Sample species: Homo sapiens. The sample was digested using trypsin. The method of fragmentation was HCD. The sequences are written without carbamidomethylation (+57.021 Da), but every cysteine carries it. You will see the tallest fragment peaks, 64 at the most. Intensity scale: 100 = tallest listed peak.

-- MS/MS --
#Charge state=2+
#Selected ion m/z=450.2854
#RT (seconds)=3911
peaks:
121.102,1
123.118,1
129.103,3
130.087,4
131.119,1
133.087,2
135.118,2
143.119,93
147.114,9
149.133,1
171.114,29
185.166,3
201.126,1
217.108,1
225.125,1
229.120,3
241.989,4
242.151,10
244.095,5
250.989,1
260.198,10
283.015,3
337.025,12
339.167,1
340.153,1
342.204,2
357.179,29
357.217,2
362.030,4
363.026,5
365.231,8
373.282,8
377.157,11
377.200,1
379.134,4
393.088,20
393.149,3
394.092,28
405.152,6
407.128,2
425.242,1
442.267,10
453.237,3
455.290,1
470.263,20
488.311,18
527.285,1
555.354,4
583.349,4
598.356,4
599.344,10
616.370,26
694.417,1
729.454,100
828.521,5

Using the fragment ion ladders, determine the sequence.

Precursor: m/z 450.2854; charge: 2+; neutral mass: 898.556 Da.

y series, read from the C-terminus, beginning at water plus a proton (19.018):
y1 147.114: +128.096 = K
y2 260.198: +113.084 = L/I
y3 373.282: +113.084 = L/I
y4 488.311: +115.029 = D
y5 616.370: +128.059 = Q
y6 729.454: +113.084 = L/I
y7 828.521: +99.067 = V
The whole peptide (MH+) lies 71.04 above the last y ion, matching A

b ladder as read from the N-terminus, with a proton (1.007) as the base:
b2 171.114: +170.107 = possibly A + V, or G + L/I
b? 527.285: +356.171 = a gap, not read here
Step from the last b ion to MH+ less water: 354.27 = a gap, not read here

The spectrum is assigned to AVLQDIIK, calculated mass 898.549 Da. The ladders do not distinguish L from I.

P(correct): 99%
Peaks accounted for:
| m/z | ion |
|---|---|
| 729.454 | y6 |
| 143.119 | a2 |
| 171.114 | b2 |
| 357.179 | LQD internal |
| 616.370 | y5 |
| 470.263 | LQDI internal |
| 488.311 | y4 |
| 260.198 | y2 |
| 242.151 | LQ internal |
| 599.344 | y5-NH3 |
| 147.114 | y1 |
| 373.282 | y3 |
| 365.231 | y6++ |
| 828.521 | y7 |
| 244.095 | QD internal |
| 598.356 | y5-H2O |
| 130.087 | y1-NH3 |
| 129.103 | y1-H2O |
| 229.120 | DI internal |
| 342.204 | DII internal |
| 527.285 | b5 |
| 201.126 | DI-CO internal |